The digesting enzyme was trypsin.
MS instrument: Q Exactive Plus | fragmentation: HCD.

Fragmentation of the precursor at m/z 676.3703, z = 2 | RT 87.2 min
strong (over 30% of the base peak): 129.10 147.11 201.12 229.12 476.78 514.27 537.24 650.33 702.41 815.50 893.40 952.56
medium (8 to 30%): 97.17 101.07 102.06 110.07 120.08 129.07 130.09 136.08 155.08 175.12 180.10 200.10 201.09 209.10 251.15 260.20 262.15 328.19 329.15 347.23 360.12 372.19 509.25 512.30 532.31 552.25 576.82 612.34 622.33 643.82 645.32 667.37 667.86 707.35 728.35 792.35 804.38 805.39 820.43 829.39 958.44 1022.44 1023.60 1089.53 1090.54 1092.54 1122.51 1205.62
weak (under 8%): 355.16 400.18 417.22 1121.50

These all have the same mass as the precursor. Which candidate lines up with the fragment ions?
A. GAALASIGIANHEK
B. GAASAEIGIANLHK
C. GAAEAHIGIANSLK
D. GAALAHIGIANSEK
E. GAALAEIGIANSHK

(C)

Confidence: 99%
Ions assigned: 101.07 is a(2); 102.06 is immonium E; 110.07 is immonium H; 129.07 is b(2); 129.10 is y(1)-H2O; 130.09 is y(1)-NH3; 147.11 is y(1); 200.10 is b(3); 201.09 is internal-AE; 201.12 is internal-SL; 209.10 is internal-AH; 251.15 is internal-HI; 260.20 is y(2); 329.15 is b(4); 347.23 is y(3); 372.19 is a(5); 400.18 is b(5); 476.78 is y(9)++; 509.25 is a(6); 512.30 is y(10)++; 532.31 is y(5); 537.24 is b(6); 576.82 is y(11)++; 612.34 is y(12)++; 622.33 is a(7); 650.33 is b(7); 667.37 is parent-H2O++; 667.86 is parent-NH3++; 702.41 is y(7); 707.35 is b(8); 815.50 is y(8); 820.43 is b(9); 952.56 is y(9); 1023.60 is y(10); 1092.54 is b(12); 1205.62 is b(13)